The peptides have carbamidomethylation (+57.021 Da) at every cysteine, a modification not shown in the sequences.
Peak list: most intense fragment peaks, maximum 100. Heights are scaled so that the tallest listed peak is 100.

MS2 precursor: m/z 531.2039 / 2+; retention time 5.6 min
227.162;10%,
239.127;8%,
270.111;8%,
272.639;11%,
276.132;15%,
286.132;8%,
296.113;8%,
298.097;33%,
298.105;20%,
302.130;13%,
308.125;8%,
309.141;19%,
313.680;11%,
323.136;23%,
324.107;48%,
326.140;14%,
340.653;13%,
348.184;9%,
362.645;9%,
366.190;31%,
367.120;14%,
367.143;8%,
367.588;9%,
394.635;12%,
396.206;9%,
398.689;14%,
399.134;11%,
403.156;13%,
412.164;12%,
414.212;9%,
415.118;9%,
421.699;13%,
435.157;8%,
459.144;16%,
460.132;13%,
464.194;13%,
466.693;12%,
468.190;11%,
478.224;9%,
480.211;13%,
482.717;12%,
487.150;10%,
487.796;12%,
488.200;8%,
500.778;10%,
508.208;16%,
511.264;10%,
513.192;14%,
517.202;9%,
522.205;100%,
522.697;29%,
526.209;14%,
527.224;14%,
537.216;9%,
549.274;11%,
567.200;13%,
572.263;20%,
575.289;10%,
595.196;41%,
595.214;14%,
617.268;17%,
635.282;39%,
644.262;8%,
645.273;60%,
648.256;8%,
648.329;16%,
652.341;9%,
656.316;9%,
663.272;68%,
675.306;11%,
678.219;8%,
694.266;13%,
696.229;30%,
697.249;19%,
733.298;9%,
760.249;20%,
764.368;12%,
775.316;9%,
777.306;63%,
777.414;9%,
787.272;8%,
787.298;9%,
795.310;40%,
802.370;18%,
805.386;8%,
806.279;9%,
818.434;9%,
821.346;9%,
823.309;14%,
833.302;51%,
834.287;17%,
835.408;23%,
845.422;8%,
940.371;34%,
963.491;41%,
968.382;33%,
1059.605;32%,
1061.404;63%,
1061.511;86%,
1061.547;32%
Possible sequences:
- EVHCHCYG | 50%
Labelled peaks:
ion	m/z
b5-H2O++	323.136
y3	399.134
b6-H2O++	403.156
b4-H2O	508.208
p-H2O++	522.205
p-NH3++	522.697
b4	526.209
b5-H2O	645.273
b5	663.272
y5	696.229
a6	795.310
b6	823.309
y6	833.302
p	1061.404

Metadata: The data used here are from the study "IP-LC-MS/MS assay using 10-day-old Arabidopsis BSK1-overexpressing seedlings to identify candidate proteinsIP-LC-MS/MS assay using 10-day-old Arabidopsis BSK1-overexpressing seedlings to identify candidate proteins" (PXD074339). The sample is from Arabidopsis thaliana. Sample conditions: material: seedlings; time: 10 days; extract: anti-GFP immunoprecipitation. Enzyme used for proteolysis: trypsin. Mass spectrometer timsTOF Pro, fragmentation CID.